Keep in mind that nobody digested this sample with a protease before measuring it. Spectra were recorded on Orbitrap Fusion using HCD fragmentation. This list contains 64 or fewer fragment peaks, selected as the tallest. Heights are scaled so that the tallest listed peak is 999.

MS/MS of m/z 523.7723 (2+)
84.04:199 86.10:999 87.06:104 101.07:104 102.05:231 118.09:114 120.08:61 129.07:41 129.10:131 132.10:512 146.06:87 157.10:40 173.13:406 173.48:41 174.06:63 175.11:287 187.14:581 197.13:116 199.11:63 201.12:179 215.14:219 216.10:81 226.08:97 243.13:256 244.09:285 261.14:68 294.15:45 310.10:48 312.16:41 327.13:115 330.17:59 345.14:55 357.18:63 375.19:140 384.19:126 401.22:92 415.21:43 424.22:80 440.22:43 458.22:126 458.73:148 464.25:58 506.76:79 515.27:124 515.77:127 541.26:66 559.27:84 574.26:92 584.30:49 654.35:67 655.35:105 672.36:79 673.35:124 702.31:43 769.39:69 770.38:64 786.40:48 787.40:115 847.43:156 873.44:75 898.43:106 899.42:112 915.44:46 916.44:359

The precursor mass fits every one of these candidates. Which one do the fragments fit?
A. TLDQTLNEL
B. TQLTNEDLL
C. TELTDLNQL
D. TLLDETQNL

It is A, TLDQTLNEL.

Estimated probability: 99%
Marked peaks: 84.04 (imm E-H2O), 86.10 (imm L/I), 87.06 (imm N), 101.07 (imm Q), 102.05 (imm E), 132.10 (y1), 187.14 (a2), 197.13 (b2-H2O), 215.14 (b2), 216.10 (DQ-CO internal), 243.13 (y2-H2O), 244.09 (DQ internal), 261.14 (y2), 312.16 (b3-H2O), 327.13 (DQT-H2O internal), 330.17 (b3), 345.14 (DQT internal), 357.18 (y3-H2O), 375.19 (y3), 440.22 (b4-H2O), 458.22 (b4), 541.26 (b5-H2O), 559.27 (b5), 654.35 (b6-H2O), 672.36 (b6), 786.40 (b7), 915.44 (b8)